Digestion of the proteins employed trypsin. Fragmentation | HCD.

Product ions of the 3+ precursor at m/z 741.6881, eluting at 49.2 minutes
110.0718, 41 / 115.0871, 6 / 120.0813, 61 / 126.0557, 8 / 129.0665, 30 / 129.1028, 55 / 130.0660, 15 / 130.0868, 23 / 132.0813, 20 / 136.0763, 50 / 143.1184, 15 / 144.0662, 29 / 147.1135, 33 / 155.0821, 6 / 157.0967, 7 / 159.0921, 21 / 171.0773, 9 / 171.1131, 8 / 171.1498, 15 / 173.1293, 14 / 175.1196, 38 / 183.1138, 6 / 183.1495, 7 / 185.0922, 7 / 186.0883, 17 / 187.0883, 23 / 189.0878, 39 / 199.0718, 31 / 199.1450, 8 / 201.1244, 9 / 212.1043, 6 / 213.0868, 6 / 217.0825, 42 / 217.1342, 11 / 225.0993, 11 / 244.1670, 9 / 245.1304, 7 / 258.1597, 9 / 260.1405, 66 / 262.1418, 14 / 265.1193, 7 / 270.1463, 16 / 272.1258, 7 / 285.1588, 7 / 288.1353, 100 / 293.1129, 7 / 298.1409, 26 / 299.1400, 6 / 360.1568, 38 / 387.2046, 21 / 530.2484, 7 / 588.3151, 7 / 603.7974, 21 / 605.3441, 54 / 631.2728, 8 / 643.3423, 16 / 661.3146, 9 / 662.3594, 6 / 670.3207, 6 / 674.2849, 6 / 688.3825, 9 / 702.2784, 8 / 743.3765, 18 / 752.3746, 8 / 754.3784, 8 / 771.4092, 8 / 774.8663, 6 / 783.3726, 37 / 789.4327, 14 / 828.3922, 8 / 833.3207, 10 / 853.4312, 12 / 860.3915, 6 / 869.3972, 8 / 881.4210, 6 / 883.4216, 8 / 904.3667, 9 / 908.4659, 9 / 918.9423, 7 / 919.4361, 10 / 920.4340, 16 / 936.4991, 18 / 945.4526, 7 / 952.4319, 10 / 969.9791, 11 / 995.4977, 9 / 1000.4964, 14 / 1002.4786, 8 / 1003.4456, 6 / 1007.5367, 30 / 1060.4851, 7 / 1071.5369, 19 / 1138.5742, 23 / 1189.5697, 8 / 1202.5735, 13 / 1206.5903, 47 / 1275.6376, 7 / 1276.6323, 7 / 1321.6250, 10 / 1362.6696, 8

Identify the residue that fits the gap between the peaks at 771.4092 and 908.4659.
Gap 137.0567: histidine (H), residue mass 137.0589.

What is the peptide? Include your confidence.
TWVVGDPFDPNSHQGPQVDK [very strong]

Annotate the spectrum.
Imm-H (110.0718); Imm-F (120.0813); y1-H2O (129.1028); y1-NH3 (130.0868); y1 (147.1135); Imm-W (159.0921); a2 (260.1405); y2 (262.1418); internal VGD (272.1258); b2 (288.1353); internal DPF (360.1568); b3 (387.2046); y11++ (603.7974); y6 (643.3423); y12++ (661.3146); y7-NH3 (754.3784); y7 (771.4092); y14-NH3++ (774.8663); y14++ (783.3726); y16-H2O++ (860.3915); y16++ (869.3972); y8 (908.4659); y17++ (918.9423); y17++ iso1 (919.4361); y9 (995.4977); y11-NH3 (1189.5697); y11 (1206.5903); y12 (1321.6250)

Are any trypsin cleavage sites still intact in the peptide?
No missed cleavages.

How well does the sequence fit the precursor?
theoretical_mz=741.6870; error=+1.4 ppm.

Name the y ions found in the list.
y1, y2, y6, y7, y8, y9, y11, y12, y14, y16 and y17.

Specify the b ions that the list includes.
b2 and b3.